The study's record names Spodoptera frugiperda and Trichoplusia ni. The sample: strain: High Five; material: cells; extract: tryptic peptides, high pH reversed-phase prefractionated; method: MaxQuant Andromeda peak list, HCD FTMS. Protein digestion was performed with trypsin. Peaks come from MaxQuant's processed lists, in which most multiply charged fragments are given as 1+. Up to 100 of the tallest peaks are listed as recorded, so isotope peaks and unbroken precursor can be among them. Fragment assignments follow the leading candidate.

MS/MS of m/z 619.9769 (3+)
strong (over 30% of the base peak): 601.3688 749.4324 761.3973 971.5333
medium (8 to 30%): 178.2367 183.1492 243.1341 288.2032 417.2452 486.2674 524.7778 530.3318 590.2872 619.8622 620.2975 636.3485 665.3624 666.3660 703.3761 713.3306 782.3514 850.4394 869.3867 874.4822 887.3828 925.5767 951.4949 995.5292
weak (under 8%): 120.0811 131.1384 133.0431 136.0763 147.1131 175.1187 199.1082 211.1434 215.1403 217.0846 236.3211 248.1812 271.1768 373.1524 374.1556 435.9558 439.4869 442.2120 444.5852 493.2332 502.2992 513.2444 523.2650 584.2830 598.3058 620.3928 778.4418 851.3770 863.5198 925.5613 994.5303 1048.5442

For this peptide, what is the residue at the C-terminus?
R (arginine).

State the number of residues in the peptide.
It contains 17 residues.

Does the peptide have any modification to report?
Yes, this peptide carries carbamidomethylation on C12.

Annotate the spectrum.
133.0431 → imm C(cam)
175.1187 → y1
183.1492 → PL-CO internal
211.1434 → PL internal
215.1403 → LE-CO internal
243.1341 → LE internal
271.1768 → y2-NH3
288.2032 → y2
417.2452 → y3
442.2120 → b4
486.2674 → y8 2+
513.2444 → b5
530.3318 → y4
584.2830 → b6
601.3688 → y5
713.3306 → b7
761.3973 → y6
782.3514 → b8-H2O
869.3867 → b9-H2O
874.4822 → y7
887.3828 → b9
971.5333 → y8

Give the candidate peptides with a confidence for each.
  SPAWAAESSPLC[+57.0215]ALELR, 99%

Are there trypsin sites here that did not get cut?
Count: 0.

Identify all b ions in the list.
b4, b5, b6, b7 and b9.

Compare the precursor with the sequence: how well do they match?
-0.1 ppm, based on a calculated m/z of 619.9770.